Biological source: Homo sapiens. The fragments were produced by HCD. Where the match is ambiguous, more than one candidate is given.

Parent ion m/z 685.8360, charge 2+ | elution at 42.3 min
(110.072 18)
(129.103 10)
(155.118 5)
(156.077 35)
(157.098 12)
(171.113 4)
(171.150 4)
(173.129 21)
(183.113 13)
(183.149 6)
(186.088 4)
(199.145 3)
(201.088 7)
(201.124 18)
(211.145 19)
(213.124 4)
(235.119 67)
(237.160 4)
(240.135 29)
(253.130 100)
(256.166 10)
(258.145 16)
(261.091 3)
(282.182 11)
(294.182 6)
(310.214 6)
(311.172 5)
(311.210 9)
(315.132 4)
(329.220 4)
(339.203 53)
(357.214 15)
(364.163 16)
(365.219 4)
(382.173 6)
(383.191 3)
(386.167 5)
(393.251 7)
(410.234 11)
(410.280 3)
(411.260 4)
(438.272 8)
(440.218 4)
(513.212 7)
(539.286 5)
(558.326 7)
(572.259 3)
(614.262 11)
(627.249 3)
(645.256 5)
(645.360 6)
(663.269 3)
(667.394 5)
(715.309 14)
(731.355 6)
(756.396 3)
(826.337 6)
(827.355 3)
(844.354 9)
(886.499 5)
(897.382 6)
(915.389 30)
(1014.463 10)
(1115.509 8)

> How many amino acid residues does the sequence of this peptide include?
13 residues in total.

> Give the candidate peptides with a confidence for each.
VGVTVAQ(+0.98)TTMEPH
Probability: 0.99

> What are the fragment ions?
H immonium: 110.07
a2: 129.10
y1: 156.08
b2: 157.10
internal VA: 171.11
internal VT-CO: 173.13
internal VT-H2O: 183.11
internal AQ(+0.98): 201.09
internal VT: 201.12
y2-H2O: 235.12
internal GVT-H2O: 240.14
y2: 253.13
b3: 256.17
internal GVT: 258.15
internal ME: 261.09
a4: 329.22
b4-H2O: 339.20
b4: 357.21
y3-H2O: 364.16
y3: 382.17
b5-H2O: 438.27
y4: 513.21
y5: 614.26
y6: 715.31
y7-H2O: 826.34
y7: 844.35
y8-H2O: 897.38
y8: 915.39
y9: 1014.46
y10: 1115.51

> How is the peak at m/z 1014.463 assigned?
What appears at m/z 1014.463 is y9, namely the last 9 residues (VAQTTMEPH), charge 1+.

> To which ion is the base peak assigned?
That's y2 at m/z 253.130, in other words the last 2 residues (PH), charge 1+.

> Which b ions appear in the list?
b2, b3 and b4.

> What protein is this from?
Glutamine--tRNA ligase (QARS1, P47897), residues 539 to 551.